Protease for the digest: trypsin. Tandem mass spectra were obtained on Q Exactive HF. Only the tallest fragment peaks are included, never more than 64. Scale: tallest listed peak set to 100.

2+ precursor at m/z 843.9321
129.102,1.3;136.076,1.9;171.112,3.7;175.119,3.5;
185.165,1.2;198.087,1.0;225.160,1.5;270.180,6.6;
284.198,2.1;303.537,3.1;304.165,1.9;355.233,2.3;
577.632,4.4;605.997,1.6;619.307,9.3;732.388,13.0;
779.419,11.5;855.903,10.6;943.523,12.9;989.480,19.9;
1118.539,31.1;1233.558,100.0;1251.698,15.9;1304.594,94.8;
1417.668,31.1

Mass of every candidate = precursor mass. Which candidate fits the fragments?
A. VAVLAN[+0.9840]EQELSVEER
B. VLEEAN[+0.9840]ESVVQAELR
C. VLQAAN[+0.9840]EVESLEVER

Candidate A.

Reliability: 99%
Ion assignments: y10 at 1233.558, y11 at 1304.594, y12 at 1417.668, y9 at 1118.539, y8 at 989.480, y6 at 732.388, y5 at 619.307, b3 at 270.180, b2 at 171.112, y1 at 175.119, int AVLA at 355.233, int AVL at 284.198, y2 at 304.165